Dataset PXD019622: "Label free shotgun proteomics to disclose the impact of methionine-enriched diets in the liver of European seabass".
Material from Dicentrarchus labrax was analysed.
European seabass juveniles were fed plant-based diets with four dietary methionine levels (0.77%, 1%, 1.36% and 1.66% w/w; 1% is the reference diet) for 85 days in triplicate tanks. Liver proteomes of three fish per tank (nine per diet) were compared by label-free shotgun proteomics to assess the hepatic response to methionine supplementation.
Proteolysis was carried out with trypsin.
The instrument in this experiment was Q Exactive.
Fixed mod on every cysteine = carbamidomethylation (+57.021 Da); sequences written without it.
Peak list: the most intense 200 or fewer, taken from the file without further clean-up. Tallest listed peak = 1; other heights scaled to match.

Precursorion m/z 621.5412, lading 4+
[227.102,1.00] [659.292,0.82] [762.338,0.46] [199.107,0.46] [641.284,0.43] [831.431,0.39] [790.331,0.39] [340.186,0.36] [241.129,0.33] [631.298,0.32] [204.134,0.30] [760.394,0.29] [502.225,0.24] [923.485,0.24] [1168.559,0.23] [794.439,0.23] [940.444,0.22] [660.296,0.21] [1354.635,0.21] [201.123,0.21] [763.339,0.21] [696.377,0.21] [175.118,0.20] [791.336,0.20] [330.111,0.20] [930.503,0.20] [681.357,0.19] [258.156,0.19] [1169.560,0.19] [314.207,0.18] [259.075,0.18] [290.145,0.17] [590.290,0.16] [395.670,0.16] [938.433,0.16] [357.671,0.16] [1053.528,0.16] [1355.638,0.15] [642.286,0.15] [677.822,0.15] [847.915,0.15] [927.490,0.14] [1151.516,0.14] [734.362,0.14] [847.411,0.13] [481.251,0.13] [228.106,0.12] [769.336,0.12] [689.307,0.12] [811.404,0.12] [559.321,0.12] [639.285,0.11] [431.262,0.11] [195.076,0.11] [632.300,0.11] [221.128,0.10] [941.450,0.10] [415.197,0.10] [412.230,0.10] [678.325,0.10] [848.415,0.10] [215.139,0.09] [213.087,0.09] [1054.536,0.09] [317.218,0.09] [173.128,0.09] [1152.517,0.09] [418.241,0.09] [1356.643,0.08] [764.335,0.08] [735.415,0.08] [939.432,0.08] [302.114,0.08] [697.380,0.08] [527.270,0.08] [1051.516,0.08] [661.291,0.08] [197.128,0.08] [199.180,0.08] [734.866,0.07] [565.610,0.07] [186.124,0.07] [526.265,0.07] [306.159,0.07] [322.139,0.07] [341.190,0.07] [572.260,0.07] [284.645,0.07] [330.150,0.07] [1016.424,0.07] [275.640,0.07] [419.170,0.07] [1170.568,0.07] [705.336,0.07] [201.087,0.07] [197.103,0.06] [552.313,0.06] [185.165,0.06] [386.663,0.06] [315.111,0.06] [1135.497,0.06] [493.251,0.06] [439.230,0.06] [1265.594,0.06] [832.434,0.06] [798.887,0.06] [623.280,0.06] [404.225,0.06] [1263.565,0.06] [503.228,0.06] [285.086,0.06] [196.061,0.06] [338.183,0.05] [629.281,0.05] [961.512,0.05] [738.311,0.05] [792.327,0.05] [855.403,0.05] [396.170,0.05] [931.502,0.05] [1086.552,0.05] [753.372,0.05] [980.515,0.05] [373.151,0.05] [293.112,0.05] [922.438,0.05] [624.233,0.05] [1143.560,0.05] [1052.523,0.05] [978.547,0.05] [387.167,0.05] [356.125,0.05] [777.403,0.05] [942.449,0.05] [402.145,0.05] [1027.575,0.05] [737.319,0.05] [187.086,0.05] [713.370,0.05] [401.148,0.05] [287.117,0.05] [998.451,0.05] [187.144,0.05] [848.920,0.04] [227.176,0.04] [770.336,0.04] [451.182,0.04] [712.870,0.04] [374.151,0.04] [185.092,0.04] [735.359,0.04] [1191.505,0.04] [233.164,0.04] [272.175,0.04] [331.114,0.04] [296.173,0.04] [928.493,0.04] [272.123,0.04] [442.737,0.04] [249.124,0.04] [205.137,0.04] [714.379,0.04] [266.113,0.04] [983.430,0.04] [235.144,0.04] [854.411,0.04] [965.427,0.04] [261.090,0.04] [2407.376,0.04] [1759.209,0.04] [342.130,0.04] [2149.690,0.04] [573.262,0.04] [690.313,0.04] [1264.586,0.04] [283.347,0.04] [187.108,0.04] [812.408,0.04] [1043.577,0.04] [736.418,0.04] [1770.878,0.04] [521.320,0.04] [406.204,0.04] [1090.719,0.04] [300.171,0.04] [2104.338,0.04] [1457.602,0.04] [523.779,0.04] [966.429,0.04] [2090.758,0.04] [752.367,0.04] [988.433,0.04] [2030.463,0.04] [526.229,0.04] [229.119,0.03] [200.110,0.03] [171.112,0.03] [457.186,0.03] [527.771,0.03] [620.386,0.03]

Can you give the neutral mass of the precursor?
From (m/z − 1.00728) × 4 we get 2482.136 Da.

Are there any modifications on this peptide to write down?
No, none.

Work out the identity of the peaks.
y2 +GK at 204.13, y3 +I at 317.22, y4 +N at 431.26, y5 +Q at 559.32, y6 +H at 696.38, y7 +D at 811.40, y7 2+ at 406.20, y8 +E at 940.44, y9 +I at 1053.53, y9 2+ at 527.27, y10 +D at 1168.56, y11 +W at 1354.64, y11 2+ at 677.82, y12 2+ +I at 734.36, y13 2+ +E at 798.89, y14 2+ +P at 847.41, b2 +TR at 258.16, b4 +PG at 412.23, b5 +C at 572.26, b6 +S at 659.29, b6 2+ at 330.15, b7 +M at 790.33, b7 2+ at 395.67, b9 +PE at 1016.42, y2-H2O at 186.12, y2-NH3 at 187.11, y8-H2O at 922.44, b2-NH3 at 241.13, b3-NH3 at 338.18, b6-H2O at 641.28, b7-H2O 2+ at 386.66, a6 at 631.30, a7 at 762.34, a9 at 988.43, int(PGC) at 315.11, int(PEI) at 340.19, int(PGCS) at 402.15, int(IWD) at 415.20, int(HQNI) at 493.25, int(PEIW) at 526.27, y2 isotope at 205.14, int(PEI) isotope at 341.19, b7-H2O 2+ isotope at 387.17, b7 2+ isotope at 396.17, y9 2+ isotope at 527.77, b5 isotope at 573.26, a6 isotope at 632.30, b6-H2O isotope at 642.29, b6 isotope at 660.30, y11 2+ isotope at 678.33, y6 isotope at 697.38, y12 2+ isotope at 734.87, a7 isotope at 763.34, b7 isotope at 791.34, y7 isotope at 812.41, y14 2+ isotope at 847.92, y14 2+ 2nd isotope at 848.42, y14 2+ 3rd isotope at 848.92, y8 isotope at 941.45, y8 2nd isotope at 942.45, y9 isotope at 1054.54, y10 isotope at 1169.56, y10 2nd isotope at 1170.57, y11 isotope at 1355.64, y11 2nd isotope at 1356.64

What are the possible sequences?
TRPGCSMPEIWDIEDHQNIGK
Confidence: high

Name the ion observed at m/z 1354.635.
mz=1354.635; ion=y11; description=the last 11 residues (WDIEDHQNIGK), charge 1+

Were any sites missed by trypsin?
No missed sites.

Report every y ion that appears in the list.
y2, y3, y4, y5, y6, y7, y8, y9, y10, y11, y12, y13 and y14.